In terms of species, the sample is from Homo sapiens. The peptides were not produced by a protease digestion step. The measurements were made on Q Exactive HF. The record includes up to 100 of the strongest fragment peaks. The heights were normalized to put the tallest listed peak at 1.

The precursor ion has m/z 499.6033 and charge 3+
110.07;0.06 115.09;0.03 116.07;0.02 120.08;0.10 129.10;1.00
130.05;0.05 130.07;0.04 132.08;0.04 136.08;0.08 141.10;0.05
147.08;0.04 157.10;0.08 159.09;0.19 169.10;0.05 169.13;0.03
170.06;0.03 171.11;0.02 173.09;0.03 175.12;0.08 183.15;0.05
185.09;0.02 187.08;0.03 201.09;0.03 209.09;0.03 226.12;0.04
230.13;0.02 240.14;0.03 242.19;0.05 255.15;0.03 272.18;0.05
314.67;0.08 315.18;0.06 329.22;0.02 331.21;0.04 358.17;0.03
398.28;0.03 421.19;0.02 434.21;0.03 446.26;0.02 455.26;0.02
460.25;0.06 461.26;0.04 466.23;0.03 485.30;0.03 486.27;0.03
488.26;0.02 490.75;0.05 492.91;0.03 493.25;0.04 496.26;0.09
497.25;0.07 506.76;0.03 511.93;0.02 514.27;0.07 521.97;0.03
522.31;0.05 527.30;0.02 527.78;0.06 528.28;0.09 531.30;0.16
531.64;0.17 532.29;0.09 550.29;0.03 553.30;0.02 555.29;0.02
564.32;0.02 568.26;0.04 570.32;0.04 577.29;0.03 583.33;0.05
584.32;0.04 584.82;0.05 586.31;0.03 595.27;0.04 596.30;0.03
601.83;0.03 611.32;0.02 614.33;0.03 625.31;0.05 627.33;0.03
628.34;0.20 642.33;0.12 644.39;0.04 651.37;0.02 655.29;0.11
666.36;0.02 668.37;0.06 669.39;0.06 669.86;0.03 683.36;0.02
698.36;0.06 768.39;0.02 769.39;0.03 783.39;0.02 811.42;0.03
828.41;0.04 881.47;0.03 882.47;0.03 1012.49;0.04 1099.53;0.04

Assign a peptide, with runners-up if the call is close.
GVIKSPSWQRPNQ
Assignment confidence: near certain

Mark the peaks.
129.10 is a2; 147.08 is y1; 157.10 is b2; 159.09 is W immonium; 242.19 is a3; 329.22 is internal IKS; 358.17 is y3; 398.28 is b4; 485.30 is b5; 496.26 is y4-H2O; 497.25 is y4-NH3; 506.76 is y8²⁺; 514.27 is y4; 570.32 is b10²⁺; 625.31 is y5-NH3; 642.33 is y5; 669.39 is b7; 828.41 is y6; 1012.49 is y8; 1099.53 is y9

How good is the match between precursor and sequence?
The mass error is -1.0 ppm, as the calculated m/z is 499.6038.

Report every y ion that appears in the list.
y1, y3, y4, y5, y6, y8 and y9.

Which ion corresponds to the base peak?
It is a2 at m/z 129.10: the first 2 residues (GV), charge 1+, minus CO.

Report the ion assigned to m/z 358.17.
Ion: y3. m/z: 358.17. Corresponds to the last 3 residues (PNQ), charge 1+.